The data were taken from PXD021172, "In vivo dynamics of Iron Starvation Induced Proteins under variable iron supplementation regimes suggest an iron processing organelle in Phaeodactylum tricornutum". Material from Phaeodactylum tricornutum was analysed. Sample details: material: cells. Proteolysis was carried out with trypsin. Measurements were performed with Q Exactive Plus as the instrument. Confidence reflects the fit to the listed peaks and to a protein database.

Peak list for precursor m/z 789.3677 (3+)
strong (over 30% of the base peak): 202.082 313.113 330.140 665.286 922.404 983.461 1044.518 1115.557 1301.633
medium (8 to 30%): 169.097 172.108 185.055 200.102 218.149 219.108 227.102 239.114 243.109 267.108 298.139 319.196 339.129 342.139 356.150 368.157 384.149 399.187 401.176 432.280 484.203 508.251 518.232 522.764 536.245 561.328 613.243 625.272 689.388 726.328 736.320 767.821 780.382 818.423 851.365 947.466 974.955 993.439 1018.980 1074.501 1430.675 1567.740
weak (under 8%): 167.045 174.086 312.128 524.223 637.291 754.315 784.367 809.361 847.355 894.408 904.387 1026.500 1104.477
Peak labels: 218.149 -> y2 +AK, 319.196 -> y3 +T, 432.280 -> y4 +L, 561.328 -> y5 +E, 818.423 -> y7 +EQ, 947.466 -> y8 +E, 1044.518 -> y9 +P, 522.764 -> y9^2, 1115.557 -> y10 +A, 1301.633 -> y11 +W, 1430.675 -> y12 +E, 1567.740 -> y13 +H, 784.367 -> y13^2, 983.461 -> y17^2, 1018.980 -> y18^2 +A, 202.082 -> b2 +SN, 330.140 -> b3 +Q, 401.176 -> b4 +A, 1026.500 -> y9-H2O, 974.955 -> y17-NH3^2, 1074.501 -> y19-NH3^2, 185.055 -> b2-NH3, 312.128 -> b3-H2O, 313.113 -> b3-NH3, 384.149 -> b4-NH3, 524.223 -> b10-H2O^2, 174.086 -> a2, 169.097 -> internal AP, 172.108 -> internal QA-CO, 200.102 -> internal QA, 227.102 -> internal PE, 239.114 -> internal TH, 243.109 -> internal NQ, 267.108 -> internal HE, 298.139 -> internal PAE, 368.157 -> internal ETH, 399.187 -> internal PAET, 484.203 -> internal PEEQ, 536.245 -> internal PAETH, 613.243 -> internal PEEQE, 665.286 -> internal PAETHE, 726.328 -> internal PEEQEL
Best candidate: SNQAPAETHEWAPEEQELTAK
Estimated confidence: 0.99
Lower-ranked matches: none in contention
Modified residues: none | Share of listed intensity explained: 75% | Protein's organism: Phaeodactylum tricornutum | Measured neutral mass: 2365.081 Da | Order taken from the database: S1-N2, P5-T8, E15-Q16, A20-K21